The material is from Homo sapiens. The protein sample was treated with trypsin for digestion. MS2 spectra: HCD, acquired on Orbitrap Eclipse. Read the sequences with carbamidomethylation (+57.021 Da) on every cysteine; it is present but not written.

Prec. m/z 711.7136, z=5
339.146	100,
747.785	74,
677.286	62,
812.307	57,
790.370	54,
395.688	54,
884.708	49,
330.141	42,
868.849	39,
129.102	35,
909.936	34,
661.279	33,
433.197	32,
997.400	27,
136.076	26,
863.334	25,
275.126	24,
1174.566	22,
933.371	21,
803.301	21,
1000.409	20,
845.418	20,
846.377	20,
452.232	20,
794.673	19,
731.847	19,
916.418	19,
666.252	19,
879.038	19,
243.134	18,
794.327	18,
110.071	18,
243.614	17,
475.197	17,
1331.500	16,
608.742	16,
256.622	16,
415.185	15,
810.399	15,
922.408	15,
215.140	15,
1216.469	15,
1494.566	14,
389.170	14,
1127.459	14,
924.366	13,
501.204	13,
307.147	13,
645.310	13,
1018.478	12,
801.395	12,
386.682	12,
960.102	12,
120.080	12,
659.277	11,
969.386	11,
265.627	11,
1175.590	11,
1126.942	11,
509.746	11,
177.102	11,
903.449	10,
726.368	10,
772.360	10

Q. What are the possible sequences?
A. HHGTPM[+15.9949]LLDGVKCVGAELEYDSEHSDWHGFD [99%]

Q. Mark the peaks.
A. 475.20 (y4); 661.28 (y5); 863.33 (y7); 1216.47 (y10); 608.74 (y10++); 1331.50 (y11); 666.25 (y11++); 1494.57 (y12); 747.79 (y12++); 812.31 (y13++); 868.85 (y14++); 933.37 (y15++); 997.40 (y17++); 1126.94 (y19++); 794.33 (y20+++); 884.71 (y23+++); 922.41 (y24+++); 960.10 (y25+++); 275.13 (b2); 433.20 (b4); 265.63 (b5++); 677.29 (b6); 339.15 (b6++); 790.37 (b7); 395.69 (b7++); 903.45 (b8); 452.23 (b8++); 1018.48 (b9); 509.75 (b9++); 1174.57 (b11); 731.85 (b13++); 845.42 (b16++); 909.94 (b17++); 803.30 (y13-H2O++); 924.37 (y15-H2O++); 415.19 (b4-H2O); 256.62 (b5-H2O++); 659.28 (b6-H2O); 330.14 (b6-H2O++); 726.37 (b7-CH4SO); 772.36 (b7-H2O); 386.68 (b7-H2O++); 801.40 (b15-NH3++); 215.14 (internal-EL-CO); 243.13 (internal-EL); 110.07 (immonium H); 120.08 (immonium F); 136.08 (immonium Y)

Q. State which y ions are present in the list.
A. y4, y5, y7, y10, y11, y12, y13, y14, y15, y17, y19, y20, y23, y24 and y25.

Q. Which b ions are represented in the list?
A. b2, b4, b5, b6, b7, b8, b9, b11, b13, b16 and b17.